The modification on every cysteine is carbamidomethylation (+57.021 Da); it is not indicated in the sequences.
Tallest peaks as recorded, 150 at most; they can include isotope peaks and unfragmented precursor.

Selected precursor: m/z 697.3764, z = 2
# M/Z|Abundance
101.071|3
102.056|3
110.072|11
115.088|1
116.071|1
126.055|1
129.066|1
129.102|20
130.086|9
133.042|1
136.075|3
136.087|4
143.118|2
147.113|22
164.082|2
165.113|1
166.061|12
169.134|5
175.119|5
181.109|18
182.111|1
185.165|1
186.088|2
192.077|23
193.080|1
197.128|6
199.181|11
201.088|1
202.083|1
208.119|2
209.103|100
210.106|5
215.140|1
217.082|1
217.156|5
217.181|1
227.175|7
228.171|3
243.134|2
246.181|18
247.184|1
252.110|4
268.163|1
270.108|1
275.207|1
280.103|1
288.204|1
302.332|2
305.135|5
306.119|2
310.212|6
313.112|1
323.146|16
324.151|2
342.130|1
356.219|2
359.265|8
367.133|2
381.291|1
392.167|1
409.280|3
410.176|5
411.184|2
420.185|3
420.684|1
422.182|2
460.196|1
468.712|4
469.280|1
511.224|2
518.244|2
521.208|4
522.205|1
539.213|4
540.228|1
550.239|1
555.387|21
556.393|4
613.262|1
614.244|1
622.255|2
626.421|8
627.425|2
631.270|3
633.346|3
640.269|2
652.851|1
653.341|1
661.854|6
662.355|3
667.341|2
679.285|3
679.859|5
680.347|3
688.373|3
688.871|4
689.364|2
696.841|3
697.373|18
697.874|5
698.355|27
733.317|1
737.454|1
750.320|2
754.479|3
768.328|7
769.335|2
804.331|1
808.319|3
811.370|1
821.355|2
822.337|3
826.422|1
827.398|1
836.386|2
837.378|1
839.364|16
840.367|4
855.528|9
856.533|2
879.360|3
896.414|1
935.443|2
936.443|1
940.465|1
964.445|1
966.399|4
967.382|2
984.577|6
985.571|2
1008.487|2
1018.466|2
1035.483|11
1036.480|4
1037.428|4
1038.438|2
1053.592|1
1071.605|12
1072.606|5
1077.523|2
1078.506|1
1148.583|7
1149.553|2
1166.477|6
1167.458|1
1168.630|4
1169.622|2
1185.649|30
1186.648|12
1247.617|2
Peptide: AHNSETQAPVIVK (0.99)
Mods: none
Monoisotopic mass: 1392.7361 Da
Matched intensity: 69%
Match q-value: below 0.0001
Organism: Giardia duodenalis
Order not fixed by the main ion series: none
Ions assigned: 101.071: immonium Q, 102.056: immonium E, 110.072: immonium H, 129.102: y1-H2O, 130.086: y1-NH3, 147.113: y1, 169.134: int. PV-CO, 181.109: a2, 182.111: a2 13C, 197.128: int. PV, 202.083: int. NS, 209.103: b2, 210.106: b2 13C, 217.082: int. SE, 228.171: y2-H2O, 246.181: y2, 247.184: y2 13C, 252.110: int. HN, 268.163: int. APV, 305.135: b3-H2O, 306.119: b3-NH3, 310.212: int. PVI, 323.146: b3, 324.151: b3 13C, 359.265: y3, 392.167: b4-H2O, 409.280: int. PVIV, 410.176: b4, 420.185: b8^2+, 420.684: b8^2+ 13C, 460.196: b9-NH3^2+, 468.712: b9^2+, 518.244: b10^2+, 521.208: b5-H2O, 555.387: y5, 556.393: y5 13C, 622.255: b6-H2O, 626.421: y6, 627.425: y6 13C, 640.269: b6, 652.851: y12-H2O^2+, 653.341: y12-NH3^2+, 661.854: y12^2+, 662.355: y12^2+ 13C, 688.373: precursor-H2O^2+, 688.871: precursor-H2O^2+ 13C, 697.373: precursor^2+, 697.874: precursor^2+ 13C, 737.454: y7-NH3, 750.320: b7-H2O, 754.479: y7, 768.328: b7, 769.335: b7 13C, 811.370: a8, 821.355: b8-H2O, 822.337: b8-NH3, 839.364: b8, 840.367: b8 13C, 855.528: y8, 856.533: y8 13C, 984.577: y9, 1018.466: b10-NH3, 1035.483: b10, 1036.480: b10 13C, 1053.592: y10-H2O, 1071.605: y10, 1072.606: y10 13C, 1168.630: y11-NH3, 1185.649: y11, 1186.648: y11 13C
Likely co-fragmented peptide: ILEASAEEQSCR (2+), giving 175.119: y1, 227.175: b2, 356.219: b3, 422.182: y3, 550.239: y4, 679.285: y5, 879.360: y7, 966.399: y8, 1037.428: y9, 1166.477: y10

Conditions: The sample was obtained from Giardia duodenalis assemblage B. The sample: strain: WBC6; material: trophozoites; genotype: wild type (untransfected); medium: modified TYI-S-33. Peptides were generated by digestion with trypsin. Fragmentation was carried out by HCD, with Q Exactive HF as the instrument.